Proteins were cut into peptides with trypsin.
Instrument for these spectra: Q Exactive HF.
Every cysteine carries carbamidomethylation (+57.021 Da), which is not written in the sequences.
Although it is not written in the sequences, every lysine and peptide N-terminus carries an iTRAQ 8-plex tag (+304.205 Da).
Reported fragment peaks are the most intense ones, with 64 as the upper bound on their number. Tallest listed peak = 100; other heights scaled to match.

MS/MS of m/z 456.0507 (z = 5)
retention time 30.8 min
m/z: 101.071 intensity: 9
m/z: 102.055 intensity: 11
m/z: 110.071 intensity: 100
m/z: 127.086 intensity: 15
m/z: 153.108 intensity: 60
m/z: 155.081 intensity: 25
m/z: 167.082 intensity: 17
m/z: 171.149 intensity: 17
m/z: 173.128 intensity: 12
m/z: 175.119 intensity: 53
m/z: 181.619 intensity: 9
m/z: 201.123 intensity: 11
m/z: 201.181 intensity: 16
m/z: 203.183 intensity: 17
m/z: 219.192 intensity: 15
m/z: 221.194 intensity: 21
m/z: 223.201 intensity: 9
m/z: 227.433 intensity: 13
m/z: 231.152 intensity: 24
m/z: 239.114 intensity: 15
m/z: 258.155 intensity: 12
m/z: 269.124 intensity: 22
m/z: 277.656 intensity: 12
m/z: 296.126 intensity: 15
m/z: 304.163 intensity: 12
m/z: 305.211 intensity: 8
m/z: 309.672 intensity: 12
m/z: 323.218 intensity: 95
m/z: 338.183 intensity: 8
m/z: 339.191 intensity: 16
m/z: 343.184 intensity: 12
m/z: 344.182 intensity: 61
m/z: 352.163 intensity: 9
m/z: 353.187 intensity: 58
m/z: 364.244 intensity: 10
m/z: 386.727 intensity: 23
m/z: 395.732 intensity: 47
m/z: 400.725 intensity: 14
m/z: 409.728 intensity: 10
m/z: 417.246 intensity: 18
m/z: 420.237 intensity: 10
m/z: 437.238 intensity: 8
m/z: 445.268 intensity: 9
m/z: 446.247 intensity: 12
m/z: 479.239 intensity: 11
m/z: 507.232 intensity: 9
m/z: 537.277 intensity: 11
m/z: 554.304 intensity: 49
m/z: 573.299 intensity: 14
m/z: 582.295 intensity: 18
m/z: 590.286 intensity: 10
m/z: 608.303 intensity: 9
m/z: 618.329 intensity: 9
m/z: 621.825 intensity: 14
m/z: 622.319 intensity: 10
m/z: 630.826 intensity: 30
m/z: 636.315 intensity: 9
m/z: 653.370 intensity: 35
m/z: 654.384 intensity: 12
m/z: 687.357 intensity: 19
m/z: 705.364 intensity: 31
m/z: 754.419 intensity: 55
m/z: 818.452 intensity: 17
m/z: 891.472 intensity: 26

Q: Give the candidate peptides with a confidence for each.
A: PSESIVVPGNTHTVHLER
Assignment confidence: 0.99

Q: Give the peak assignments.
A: y1 (175.119), y2 (304.163), y3 (417.246), y4 (554.304), y4++ (277.656), y5 (653.370), y6 (754.419), y7 (891.472), y7++ (446.247), y10++ (582.295), y11++ (630.826), b3 (618.329), b4 (705.364), b5 (818.452), y4-NH3 (537.277), y7-H2O++ (437.238), y10-H2O++ (573.299), y11-H2O++ (621.825), y11-NH3++ (622.319), b4-H2O (687.357), internal PG-CO (127.086), internal PG (155.081), internal SI-CO (173.128), internal SI (201.123), internal TH (239.114), internal PGN (269.124), internal HTV (338.183), internal PGNTH (507.232), Imm-E (102.055), Imm-H (110.071), intact tag (305.211)

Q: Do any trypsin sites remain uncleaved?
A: Count: 0.

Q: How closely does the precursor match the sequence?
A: -2.5 ppm, based on a calculated m/z of 456.0518.

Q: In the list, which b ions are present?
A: b3, b4 and b5.

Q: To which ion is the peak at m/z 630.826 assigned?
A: Ion: y11++. m/z: 630.826. Corresponds to the last 11 residues (PGNTHTVHLER), charge 2+.